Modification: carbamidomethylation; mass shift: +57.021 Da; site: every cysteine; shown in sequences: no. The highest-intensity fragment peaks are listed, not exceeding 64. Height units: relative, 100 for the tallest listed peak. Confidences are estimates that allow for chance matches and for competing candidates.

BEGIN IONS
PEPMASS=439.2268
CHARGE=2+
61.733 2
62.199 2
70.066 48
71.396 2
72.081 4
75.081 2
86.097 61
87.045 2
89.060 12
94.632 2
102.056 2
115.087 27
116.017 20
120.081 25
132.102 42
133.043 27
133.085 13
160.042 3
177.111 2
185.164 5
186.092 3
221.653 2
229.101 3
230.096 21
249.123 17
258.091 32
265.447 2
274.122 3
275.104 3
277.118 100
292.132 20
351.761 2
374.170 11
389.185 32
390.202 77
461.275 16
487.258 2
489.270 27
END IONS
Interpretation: FEIVPCL
How sure: good
Formula: C41H64N8O11S
Monoisotopic mass: 876.4415 Da
Intensity explained: 82%
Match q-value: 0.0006
Neutral mass: 876.439 Da
Specificity: one end was not made by the enzyme
Fragment annotation:
  132.102 y1
  292.132 y2
  389.185 y3
  277.118 b2
  390.202 b3
  489.270 b4
  274.122 y2-H2O
  249.123 a2
  461.275 a4
  230.096 internal-PC-CO
  258.091 internal-PC
  70.066 imm(P)
  72.081 imm(V)
  86.097 imm(L/I)
  102.056 imm(E)
  120.081 imm(F)
  133.043 imm(C(cam))

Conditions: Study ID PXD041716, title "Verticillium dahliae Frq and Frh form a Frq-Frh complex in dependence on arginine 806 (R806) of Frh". Species of origin: Verticillium dahliae JR2. Proteins were cut into peptides with trypsin. Measurements were performed with Q Exactive HF as the instrument. Fragments with a clear isotope pattern were recalculated as singly charged ions.